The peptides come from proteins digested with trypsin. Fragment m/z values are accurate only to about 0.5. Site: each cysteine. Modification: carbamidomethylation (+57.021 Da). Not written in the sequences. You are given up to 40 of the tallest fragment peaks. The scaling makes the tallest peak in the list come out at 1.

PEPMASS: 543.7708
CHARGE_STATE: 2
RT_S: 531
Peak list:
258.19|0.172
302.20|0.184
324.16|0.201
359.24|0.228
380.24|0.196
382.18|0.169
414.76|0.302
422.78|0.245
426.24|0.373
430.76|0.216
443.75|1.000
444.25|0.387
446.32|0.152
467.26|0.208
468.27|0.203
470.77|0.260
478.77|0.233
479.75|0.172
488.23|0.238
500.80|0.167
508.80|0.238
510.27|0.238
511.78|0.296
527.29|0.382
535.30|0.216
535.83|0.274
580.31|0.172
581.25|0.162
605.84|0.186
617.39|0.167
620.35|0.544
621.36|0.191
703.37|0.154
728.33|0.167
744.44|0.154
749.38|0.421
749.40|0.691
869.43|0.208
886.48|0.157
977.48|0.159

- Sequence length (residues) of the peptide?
  9 amino acid residues.

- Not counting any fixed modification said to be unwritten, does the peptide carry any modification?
  No, nothing to report.

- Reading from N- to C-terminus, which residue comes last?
  The residue is arginine (R).

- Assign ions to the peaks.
  y3: 359.24
y5: 620.35
y6: 749.40
y7: 886.48
y7++: 443.75
b4: 467.26
b6: 728.33
y7-NH3: 869.43
y5 13C: 621.36

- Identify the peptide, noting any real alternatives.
  1) SIHENFPSR [very high, 99%]

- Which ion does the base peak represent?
  You are looking at y7++ at m/z 443.75, which corresponds to the last 7 residues (HENFPSR), charge 2+.

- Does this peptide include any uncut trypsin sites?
  Zero missed sites.

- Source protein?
  Protein NSG2 (NSG2, P53898), residues 93 to 101.

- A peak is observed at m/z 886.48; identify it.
  That's y7 at m/z 886.48, in other words the last 7 residues (HENFPSR), charge 1+.